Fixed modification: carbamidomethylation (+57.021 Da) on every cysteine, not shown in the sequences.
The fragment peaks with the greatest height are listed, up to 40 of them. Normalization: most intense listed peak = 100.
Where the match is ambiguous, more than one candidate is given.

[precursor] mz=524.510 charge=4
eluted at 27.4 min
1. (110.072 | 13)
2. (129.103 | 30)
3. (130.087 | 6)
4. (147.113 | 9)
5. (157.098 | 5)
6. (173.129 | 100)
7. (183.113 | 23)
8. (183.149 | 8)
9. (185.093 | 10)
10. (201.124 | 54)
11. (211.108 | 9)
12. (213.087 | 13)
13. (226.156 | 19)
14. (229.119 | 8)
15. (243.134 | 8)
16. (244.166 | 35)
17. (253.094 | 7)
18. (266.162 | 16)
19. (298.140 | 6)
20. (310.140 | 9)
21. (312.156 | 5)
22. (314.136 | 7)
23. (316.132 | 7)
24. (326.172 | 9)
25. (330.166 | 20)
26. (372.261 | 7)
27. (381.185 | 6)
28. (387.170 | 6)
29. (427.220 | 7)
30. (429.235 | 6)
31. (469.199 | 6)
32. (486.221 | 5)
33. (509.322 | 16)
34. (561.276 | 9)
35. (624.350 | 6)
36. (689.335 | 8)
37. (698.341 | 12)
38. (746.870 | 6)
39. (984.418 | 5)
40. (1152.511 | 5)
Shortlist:
#1 SLEVSSPPDTTEEVDHKPK (firm)
Modifications: none | Chemical formula: C89H143N23O35 | Monoisotopic mass: 2094.0117 Da | Matched intensity: 86% | Bonds covered: 10 of 18 | Protein match: Na(+)/H(+) exchange regulatory cofactor NHE-RF3 (PDZK1, Q5T2W1) | Location: 359-377 | Organism: Homo sapiens | Measured neutral mass: 2094.011 Da
Labelled peaks: 173.129 (a2), 201.124 (b2), 244.166 (y2), 129.103 (y1-H2O), 183.113 (b2-H2O), 330.166 (b3), 226.156 (y2-H2O), 266.162 (internal-HK), 509.322 (y4), 213.087 (internal-PD), 110.072 (H immonium), 698.341 (y12^2), 185.093 (internal-SP), 211.108 (internal-EV-H2O), 310.140 (internal-PPD), 147.113 (y1), 689.335 (y12-H2O^2), 229.119 (internal-EV), 243.134 (internal-LE), 253.094 (internal-DH), 372.261 (y3), 314.136 (internal-PDT), 429.235 (b4), 130.087 (y1-NH3), 746.870 (y13^2), 624.350 (y5), 157.098 (internal-SP-CO), 312.156 (b3-H2O)

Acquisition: Taxonomy: Homo sapiens. The data were collected using HCD fragmentation.